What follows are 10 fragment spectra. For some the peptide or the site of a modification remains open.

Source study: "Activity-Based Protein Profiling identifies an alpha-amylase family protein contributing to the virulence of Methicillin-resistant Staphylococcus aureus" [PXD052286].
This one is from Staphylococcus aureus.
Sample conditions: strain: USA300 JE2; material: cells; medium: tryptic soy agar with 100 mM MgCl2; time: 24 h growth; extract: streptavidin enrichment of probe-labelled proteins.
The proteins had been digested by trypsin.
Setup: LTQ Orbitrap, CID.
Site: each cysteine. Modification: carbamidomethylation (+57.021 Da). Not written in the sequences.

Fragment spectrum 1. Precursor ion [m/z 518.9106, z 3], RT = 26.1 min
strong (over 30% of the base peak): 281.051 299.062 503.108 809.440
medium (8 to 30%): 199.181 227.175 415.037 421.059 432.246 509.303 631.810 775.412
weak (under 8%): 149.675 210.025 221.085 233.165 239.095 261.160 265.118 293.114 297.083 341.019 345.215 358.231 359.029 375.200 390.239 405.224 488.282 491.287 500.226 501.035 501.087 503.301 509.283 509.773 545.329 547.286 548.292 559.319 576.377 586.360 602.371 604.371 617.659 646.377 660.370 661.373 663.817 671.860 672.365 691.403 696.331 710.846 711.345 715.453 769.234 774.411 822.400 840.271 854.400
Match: YEDDDMAIVMKPK
Assignment confidence: 90%
Calculated mass: 1553.7106 Da
Precursor mass error: -0.4 ppm
Cleavages seen: 6 of 12
Peaks accounted for: y4+ (503.301), y5+ (602.371), y6+ (715.453), y6++ (358.231), y11++ (631.810), y12++ (696.331), b2+ (293.114), b6+ (769.234), b7+ (840.271), a2+ (265.118)

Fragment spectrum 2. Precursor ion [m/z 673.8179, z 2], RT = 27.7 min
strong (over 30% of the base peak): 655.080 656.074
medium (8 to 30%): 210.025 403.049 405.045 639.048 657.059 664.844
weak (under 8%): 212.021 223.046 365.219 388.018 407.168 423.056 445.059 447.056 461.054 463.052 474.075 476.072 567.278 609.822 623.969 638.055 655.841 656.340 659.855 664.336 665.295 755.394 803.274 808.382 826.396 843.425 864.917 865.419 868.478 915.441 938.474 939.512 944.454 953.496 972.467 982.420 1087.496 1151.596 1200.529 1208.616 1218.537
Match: KMDEYLSDFAK
Assignment confidence: 90%
Calculated mass: 1345.6224 Da
Precursor mass error: -0.9 ppm
Cleavages seen: 7 of 10
Peaks accounted for: y3+ (365.219), y5+ (567.278), y7+ (843.425), y8+ (972.467), y9+ (1087.496), y10+ (1218.537), b8+ (982.420), b10+ (1200.529), y7-NH3+ (826.396)

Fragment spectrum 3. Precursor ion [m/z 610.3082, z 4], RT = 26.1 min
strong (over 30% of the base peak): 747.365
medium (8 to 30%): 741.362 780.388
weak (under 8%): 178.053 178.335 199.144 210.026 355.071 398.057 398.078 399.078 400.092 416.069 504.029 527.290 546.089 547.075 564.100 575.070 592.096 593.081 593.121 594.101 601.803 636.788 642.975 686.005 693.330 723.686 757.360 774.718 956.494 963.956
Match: VVANKPASGTQIIDEWGEHQMK
Assignment confidence: 90%
Calculated mass: 2437.2060 Da
Precursor mass error: -0.9 ppm
Cleavages seen: 7 of 21
Protein: Phosphopentomutase (deoB, P63925)
Species: Staphylococcus aureus
Peaks accounted for: y10++ (636.788), y11++ (693.330), y12++ (757.360), y17++ (963.956), y17+++ (642.975), y19+++ (723.686), y20+++ (747.365), y21+++ (780.388), b2+ (199.144), b11++ (527.290)

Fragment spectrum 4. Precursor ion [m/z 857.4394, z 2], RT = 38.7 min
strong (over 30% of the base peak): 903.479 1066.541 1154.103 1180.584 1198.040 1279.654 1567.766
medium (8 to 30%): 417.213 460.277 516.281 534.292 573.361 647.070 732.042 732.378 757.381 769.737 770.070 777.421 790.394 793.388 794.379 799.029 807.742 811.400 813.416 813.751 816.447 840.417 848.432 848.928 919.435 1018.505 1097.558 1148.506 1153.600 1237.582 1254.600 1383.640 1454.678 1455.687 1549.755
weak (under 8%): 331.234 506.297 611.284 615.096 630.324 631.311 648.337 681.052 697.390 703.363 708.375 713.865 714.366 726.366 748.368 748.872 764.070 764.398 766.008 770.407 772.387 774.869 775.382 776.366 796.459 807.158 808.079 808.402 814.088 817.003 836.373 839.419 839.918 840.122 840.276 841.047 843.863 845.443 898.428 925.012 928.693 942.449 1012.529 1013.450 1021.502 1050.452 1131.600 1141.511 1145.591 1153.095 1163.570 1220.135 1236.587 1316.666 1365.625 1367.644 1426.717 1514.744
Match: SLSFVNYSDQIEAIK
Assignment confidence: 99%
Calculated mass: 1712.8621 Da
Precursor mass error: +1.2 ppm
Cleavages seen: 13 of 14
Peaks accounted for: y3+ (331.234), y4+ (460.277), y5+ (573.361), y7+ (816.447), y8+ (903.479), y9+ (1066.541), y10+ (1180.584), y11+ (1279.654), y12+ (1426.717), y12++ (713.865), y13++ (757.381), b5+ (534.292), b6+ (648.337), b7+ (811.400), b8+ (898.428), b9+ (1013.450), b10+ (1141.511), b11+ (1254.600), b12+ (1383.640), b13+ (1454.678), b14+ (1567.766), y13-H2O++ (748.368), y13-NH3++ (748.872), b4-H2O+ (417.213), b5-H2O+ (516.281), b6-H2O+ (630.324), b6-NH3+ (631.311), b7-H2O+ (793.388), b7-NH3+ (794.379), b11-H2O+ (1236.587), b11-NH3+ (1237.582), b12-H2O+ (1365.625), b14-H2O+ (1549.755), a5+ (506.297), parent-H2O++ (848.432), parent-NH3++ (848.928), b13+ 13C (1455.687)

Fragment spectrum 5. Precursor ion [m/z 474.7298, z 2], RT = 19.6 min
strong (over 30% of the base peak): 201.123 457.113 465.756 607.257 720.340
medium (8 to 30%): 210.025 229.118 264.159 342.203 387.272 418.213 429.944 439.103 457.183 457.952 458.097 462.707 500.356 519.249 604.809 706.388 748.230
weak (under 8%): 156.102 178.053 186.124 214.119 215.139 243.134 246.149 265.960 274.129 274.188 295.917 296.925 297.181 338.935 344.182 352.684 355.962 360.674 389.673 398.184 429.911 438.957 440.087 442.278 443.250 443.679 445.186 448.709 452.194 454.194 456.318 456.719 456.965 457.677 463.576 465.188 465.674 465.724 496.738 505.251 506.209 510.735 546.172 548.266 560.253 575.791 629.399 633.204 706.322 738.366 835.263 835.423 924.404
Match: DIITDEDK
Assignment confidence: 75%
Peaks accounted for: y4+ (506.209), y5+ (607.257), y6+ (720.340), y6++ (360.674), b2+ (229.118), b3+ (342.203), b4+ (443.250), a2+ (201.123), parent-H2O++ (465.724)

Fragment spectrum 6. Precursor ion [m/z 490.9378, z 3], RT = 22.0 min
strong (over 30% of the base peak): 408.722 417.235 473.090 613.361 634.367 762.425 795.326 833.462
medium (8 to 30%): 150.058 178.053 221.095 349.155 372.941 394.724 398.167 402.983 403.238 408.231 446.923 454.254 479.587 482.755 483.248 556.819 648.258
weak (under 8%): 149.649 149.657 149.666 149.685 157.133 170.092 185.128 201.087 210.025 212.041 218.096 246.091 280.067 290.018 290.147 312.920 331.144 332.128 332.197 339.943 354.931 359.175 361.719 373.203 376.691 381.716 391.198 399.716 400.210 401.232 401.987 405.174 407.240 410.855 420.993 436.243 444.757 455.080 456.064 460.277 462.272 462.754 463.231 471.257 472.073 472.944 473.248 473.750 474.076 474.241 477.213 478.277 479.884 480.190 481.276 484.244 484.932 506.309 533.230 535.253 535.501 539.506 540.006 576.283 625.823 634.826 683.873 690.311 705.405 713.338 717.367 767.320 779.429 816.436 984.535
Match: NMIKPGQELVVDK
Assignment confidence: 90%
Calculated mass: 1469.7912 Da
Precursor mass error: +0.3 ppm
Cleavages seen: 4 of 12
Peaks accounted for: y4+ (460.277), y9+ (984.535), y10++ (556.819), y11++ (613.361), b2+ (246.091), b3+ (359.175), b7-NH3++ (376.691), a2+ (218.096), parent-H2O+++ (484.932)

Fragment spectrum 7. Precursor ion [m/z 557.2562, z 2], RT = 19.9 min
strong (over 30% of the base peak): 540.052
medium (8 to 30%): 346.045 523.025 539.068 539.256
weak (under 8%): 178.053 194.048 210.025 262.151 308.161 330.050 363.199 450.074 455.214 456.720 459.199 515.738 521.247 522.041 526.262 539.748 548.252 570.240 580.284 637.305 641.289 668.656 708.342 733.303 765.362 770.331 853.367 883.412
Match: ETIEDYTSR
Assignment confidence: 90%
Calculated mass: 1112.4986 Da
Precursor mass error: -0.7 ppm
Cleavages seen: 6 of 8
Peaks accounted for: y2+ (262.151), y3+ (363.199), y4+ (526.262), y5+ (641.289), y6+ (770.331), y7+ (883.412), b4-H2O+ (455.214), b5-H2O+ (570.240), b6-H2O+ (733.303), parent-H2O++ (548.252)

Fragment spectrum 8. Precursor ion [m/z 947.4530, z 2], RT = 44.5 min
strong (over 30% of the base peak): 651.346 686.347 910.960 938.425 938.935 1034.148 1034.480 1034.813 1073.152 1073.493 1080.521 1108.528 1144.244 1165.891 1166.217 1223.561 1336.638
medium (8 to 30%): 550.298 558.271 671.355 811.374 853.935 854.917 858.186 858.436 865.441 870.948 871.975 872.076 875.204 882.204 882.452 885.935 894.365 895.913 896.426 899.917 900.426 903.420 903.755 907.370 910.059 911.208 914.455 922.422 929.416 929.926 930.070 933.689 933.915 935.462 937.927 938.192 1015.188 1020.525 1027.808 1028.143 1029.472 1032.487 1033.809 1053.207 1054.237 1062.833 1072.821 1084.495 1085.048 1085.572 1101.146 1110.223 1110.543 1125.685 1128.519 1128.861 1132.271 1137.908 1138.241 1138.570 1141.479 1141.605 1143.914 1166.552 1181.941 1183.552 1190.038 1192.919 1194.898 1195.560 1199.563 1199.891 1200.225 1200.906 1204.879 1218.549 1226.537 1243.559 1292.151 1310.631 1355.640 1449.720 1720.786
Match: GQCVILDNEDVTDFLR
Assignment confidence: 99%
Calculated mass: 1892.8938 Da
Precursor mass error: -1.3 ppm
Cleavages seen: 9 of 15
Protein: Cytidylate kinase (cmk, P63805)
Species: Staphylococcus aureus
Peaks accounted for: y4+ (550.298), y5+ (651.346), y7+ (865.441), y9+ (1108.528), y10+ (1223.561), y11+ (1336.638), y12+ (1449.720), y14++ (854.917), b5+ (558.271), b6+ (671.355), b8+ (900.426), b9+ (1029.472), b11+ (1243.559), b11-NH3+ (1226.537), parent-NH3++ (938.935)

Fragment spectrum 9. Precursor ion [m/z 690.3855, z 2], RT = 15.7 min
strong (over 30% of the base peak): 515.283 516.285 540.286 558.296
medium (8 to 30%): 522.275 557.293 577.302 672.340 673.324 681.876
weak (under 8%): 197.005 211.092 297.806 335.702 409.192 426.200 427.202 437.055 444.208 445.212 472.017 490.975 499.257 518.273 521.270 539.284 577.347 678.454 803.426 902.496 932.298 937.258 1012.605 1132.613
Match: IINHVQADQITK
Assignment confidence: 90%
Calculated mass: 1378.7569 Da
Precursor mass error: -0.3 ppm
Cleavages seen: 4 of 11
Peaks accounted for: y7+ (803.426), y8+ (902.496), y10++ (577.302), b5+ (577.347), b10+ (1132.613), b10-NH3++ (558.296), parent-NH3++ (681.876)

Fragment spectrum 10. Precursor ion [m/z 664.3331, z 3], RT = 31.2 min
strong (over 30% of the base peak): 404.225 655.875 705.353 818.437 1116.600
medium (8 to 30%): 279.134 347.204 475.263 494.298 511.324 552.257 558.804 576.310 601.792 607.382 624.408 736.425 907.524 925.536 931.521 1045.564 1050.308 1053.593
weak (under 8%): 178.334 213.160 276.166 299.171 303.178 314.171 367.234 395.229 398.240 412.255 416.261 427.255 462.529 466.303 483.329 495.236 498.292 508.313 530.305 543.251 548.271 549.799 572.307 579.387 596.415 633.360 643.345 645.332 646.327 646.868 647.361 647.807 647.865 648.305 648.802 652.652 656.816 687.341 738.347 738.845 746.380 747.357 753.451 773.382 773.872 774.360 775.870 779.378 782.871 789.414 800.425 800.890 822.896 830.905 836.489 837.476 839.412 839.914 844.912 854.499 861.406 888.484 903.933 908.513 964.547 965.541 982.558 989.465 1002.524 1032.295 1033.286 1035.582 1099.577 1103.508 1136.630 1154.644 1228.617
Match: LAEIAYQVNQDTDNIGAR
Assignment confidence: 99%
Calculated mass: 1989.9756 Da
Precursor mass error: +0.9 ppm
Cleavages seen: 13 of 17
Protein: ATP-dependent protease ATPase subunit HslU (hslU, P63796)
Species: Staphylococcus aureus
Peaks accounted for: y3+ (303.178), y4+ (416.261), y5+ (530.305), y6+ (645.332), y7+ (746.380), y8+ (861.406), y9+ (989.465), y9++ (495.236), y10+ (1103.508), y10++ (552.257), y11++ (601.792), y13++ (747.357), y14++ (782.871), y15++ (839.412), y16++ (903.933), b3+ (314.171), b4+ (427.255), b5+ (498.292), b7+ (789.414), b8+ (888.484), b9+ (1002.524), y10-H2O++ (543.251), y12-H2O++ (656.816), y13-H2O++ (738.347), y13-NH3++ (738.845), y14-H2O++ (773.872), y14-NH3++ (774.360), y15-NH3++ (830.905), b6-H2O+ (643.345), y15++ 13C (839.914)